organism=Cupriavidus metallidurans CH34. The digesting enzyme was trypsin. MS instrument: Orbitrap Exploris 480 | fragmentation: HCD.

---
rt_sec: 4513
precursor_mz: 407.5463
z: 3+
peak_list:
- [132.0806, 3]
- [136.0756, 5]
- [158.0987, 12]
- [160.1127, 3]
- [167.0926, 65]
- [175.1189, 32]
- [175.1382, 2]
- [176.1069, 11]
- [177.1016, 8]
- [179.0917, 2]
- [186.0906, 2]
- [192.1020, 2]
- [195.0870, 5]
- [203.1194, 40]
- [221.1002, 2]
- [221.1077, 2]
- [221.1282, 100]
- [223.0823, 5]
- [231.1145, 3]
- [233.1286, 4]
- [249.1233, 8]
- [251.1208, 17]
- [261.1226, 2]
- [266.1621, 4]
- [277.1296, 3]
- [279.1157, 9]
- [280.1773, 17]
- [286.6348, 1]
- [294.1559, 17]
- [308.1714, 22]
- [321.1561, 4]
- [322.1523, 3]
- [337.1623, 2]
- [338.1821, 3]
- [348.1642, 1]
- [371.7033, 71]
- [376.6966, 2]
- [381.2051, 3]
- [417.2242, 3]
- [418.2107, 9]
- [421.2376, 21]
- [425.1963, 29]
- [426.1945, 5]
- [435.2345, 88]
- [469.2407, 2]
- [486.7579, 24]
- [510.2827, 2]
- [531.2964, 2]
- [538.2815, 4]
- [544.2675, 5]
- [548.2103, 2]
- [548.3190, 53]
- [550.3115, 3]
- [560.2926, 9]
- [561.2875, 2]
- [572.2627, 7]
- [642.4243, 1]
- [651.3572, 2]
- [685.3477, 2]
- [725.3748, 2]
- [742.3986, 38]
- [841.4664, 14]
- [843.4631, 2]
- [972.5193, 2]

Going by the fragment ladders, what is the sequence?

The precursor, m/z 407.5463 with charge state 3+, has neutral mass 1219.617 Da.

y ions: C-terminus first, starting mass water plus a proton (19.018):
y1 175.1189: +156.1011 = R
y2 338.1821: +163.0632 = Y
y3 435.2345: +97.0524 = P
y4 548.3190: +113.0845 = L/I
y5 742.3986: +194.0796 = H(+57.02)
y6 841.4664: +99.0678 = V
Difference between MH+ and the last y ion: 379.16 = a gap that this step does not resolve

Partial sequence: [379.16]VH[Carbamidomethyl]LPYR. Any L could be I.

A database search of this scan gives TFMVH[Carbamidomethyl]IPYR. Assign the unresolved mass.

- TFM: calculated 379.157, observed 379.16
Total: 1219.617 Da calculated, 1219.617 Da from the precursor.

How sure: probable, 90%
Explained peaks: 175.1189 is y1, 338.1821 is y2, 435.2345 is y3, 548.3190 is y4, 742.3986 is y5, 371.7033 is y5^2+, 841.4664 is y6, 421.2376 is y6^2+, 486.7579 is y7^2+, 560.2926 is y8^2+, 249.1233 is b2, 337.1623 is b5^2+, 321.1561 is y2-NH3, 417.2242 is y3-H2O, 418.2107 is y3-NH3, 531.2964 is y4-NH3, 725.3748 is y5-NH3, 231.1145 is b2-H2O, 221.1282 is a2, 233.1286 is internal-PY-CO, 251.1208 is internal-FM-CO, 261.1226 is internal-PY, 266.1621 is internal-VH[Carbamidomethyl]-CO, 279.1157 is internal-FM, 280.1773 is internal-H[Carbamidomethyl]I-CO, 294.1559 is internal-VH[Carbamidomethyl], 308.1714 is internal-H[Carbamidomethyl]I, 425.1963 is internal-MVH[Carbamidomethyl], 538.2815 is internal-MVH[Carbamidomethyl]I, 572.2627 is internal-FMVH[Carbamidomethyl], 136.0756 is immonium Y